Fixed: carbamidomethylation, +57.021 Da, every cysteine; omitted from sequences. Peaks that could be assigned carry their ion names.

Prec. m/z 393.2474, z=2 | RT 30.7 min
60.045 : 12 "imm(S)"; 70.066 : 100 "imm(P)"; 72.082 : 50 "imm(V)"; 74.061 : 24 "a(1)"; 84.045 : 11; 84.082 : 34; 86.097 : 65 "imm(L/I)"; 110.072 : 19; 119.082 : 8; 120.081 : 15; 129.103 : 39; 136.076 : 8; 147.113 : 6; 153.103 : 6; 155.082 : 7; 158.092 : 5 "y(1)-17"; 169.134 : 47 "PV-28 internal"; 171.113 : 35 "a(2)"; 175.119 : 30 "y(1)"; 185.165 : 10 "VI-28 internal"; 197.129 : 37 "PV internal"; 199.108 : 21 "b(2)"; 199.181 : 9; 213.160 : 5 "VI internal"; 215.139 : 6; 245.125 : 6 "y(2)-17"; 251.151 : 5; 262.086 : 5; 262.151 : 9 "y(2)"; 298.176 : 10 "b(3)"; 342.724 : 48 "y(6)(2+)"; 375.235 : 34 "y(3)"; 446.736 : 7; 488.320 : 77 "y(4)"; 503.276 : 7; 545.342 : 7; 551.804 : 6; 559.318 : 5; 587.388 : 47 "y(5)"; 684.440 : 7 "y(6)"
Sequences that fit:
* TPVILSR (99%)
Molecular formula: C35H64N10O10; Explained intensity: 76%; Precursor neutral mass: 784.480 Da; Order not shown by the fragments: none

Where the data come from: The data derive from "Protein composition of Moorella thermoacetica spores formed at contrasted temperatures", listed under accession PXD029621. Origin (species): Moorella thermoacetica ATCC 39073. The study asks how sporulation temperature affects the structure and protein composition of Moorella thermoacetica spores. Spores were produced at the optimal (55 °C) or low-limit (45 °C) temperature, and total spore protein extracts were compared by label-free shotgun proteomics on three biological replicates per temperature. Sample details: strain: ATCC 39073; material: spores; treatment: sporulation at 55 °C; medium: meat liver agar; extract: total spore protein extract. Protease: trypsin. Data were collected with HCD fragmentation on Exactive Plus.